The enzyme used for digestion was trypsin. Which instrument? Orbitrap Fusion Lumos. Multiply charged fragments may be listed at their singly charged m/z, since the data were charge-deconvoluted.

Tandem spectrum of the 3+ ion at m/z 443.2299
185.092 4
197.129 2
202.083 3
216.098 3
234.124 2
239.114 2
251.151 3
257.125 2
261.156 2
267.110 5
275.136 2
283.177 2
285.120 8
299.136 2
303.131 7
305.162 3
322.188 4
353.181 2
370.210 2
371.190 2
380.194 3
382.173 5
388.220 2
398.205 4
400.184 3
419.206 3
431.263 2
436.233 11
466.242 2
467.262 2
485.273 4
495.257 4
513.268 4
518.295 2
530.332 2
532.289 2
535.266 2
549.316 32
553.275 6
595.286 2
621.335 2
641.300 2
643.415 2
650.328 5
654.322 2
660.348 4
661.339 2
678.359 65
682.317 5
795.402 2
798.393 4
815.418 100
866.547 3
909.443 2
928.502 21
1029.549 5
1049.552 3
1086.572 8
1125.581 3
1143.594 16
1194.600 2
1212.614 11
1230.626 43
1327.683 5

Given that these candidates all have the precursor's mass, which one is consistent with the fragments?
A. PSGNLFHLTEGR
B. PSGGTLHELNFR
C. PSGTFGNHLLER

Option B. b and y ions matched: 4 for A, 15 for B and 5 for C.

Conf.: almost certain, 99%
Fragment matches:
185.092: b2
202.083: internal SGG
216.098: internal GGT
239.114: internal HE-CO
251.151: internal LH
267.110: internal HE
299.136: b4
303.131: internal SGGT
305.162: y2-NH3
322.188: y2
380.194: internal LHE
382.173: b5-H2O
400.184: b5
419.206: y3-NH3
436.233: y3
485.273: a6
495.257: b6-H2O
513.268: b6
532.289: y4-NH3
549.316: y4
650.328: b7
660.348: y5-H2O
678.359: y5
798.393: y6-NH3
815.418: y6
928.502: y7
1029.549: y8
1086.572: y9
1125.581: y10-H2O
1143.594: y10
1212.614: y11-H2O
1230.626: y11
1327.683: prec